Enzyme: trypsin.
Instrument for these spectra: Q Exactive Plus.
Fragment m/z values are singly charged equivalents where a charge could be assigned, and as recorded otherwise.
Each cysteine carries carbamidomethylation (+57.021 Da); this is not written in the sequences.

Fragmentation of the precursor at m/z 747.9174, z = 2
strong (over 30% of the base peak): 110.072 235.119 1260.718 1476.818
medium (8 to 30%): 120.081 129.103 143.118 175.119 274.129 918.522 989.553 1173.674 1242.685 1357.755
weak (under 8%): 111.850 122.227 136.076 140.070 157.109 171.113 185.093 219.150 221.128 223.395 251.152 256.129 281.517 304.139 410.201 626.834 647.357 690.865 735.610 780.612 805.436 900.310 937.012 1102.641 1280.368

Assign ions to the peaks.
110.072 = Imm-H, 157.109 = y1-H2O, 175.119 = y1, 235.119 = b2, 256.129 = int PSA, 304.139 = b3-H2O, 805.436 = y7, 918.522 = y8, 989.553 = y9, 1102.641 = y10, 1173.674 = y11, 1242.685 = y12-H2O, 1260.718 = y12, 1357.755 = y13

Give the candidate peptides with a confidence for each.
HPSAIALSTITLDR, probability 99%

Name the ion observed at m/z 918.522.
The identity of the m/z 918.522 peak is y8: the last 8 residues (LSTITLDR), charge 1+.

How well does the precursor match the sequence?
Calc. m/z 747.9174, error 0.0 ppm.

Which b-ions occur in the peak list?
b2.